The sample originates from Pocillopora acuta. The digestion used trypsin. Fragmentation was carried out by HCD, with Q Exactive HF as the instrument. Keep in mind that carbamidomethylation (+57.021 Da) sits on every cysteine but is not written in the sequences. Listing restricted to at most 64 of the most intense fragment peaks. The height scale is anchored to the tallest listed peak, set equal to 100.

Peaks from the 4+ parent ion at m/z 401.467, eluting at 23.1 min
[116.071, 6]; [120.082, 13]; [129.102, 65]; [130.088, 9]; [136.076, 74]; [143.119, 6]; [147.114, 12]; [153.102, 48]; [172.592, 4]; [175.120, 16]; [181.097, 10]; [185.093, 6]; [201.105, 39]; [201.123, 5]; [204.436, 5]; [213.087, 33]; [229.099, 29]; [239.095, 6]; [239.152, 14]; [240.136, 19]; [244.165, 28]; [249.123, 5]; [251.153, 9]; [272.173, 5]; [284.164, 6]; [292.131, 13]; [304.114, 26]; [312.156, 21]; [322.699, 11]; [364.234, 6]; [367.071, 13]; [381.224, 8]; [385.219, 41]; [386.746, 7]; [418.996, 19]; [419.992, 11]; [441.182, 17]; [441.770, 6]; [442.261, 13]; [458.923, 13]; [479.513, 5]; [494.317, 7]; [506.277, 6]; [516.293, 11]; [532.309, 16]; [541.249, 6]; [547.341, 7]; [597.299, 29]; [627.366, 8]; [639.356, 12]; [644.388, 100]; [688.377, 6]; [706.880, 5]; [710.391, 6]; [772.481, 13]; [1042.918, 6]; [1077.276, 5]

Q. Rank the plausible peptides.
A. PMPDVYQKPFRPK
Est. probability: 99%

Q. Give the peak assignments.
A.
- y1, 147.114
- y2, 244.165
- y4, 547.341
- y5, 644.388
- y5++, 322.699
- y6, 772.481
- y6++, 386.746
- y8++, 532.309
- y10++, 639.356
- y11+++, 458.923
- b2, 229.099
- b4, 441.182
- y1-H2O, 129.102
- y1-NH3, 130.088
- y5-NH3, 627.366
- y7-NH3++, 442.261
- a2, 201.105
- internal PD-CO, 185.093
- internal PD, 213.087
- internal YQ, 292.131
- internal PDV, 312.156
- immonium F, 120.082
- immonium Y, 136.076

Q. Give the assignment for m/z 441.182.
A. m/z 441.182 = b4; the first 4 residues (PMPD), charge 1+.

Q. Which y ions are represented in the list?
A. y1, y2, y4, y5, y6, y8, y10 and y11.

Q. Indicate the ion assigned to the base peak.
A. You are looking at y5 at m/z 644.388, which corresponds to the last 5 residues (PFRPK), charge 1+.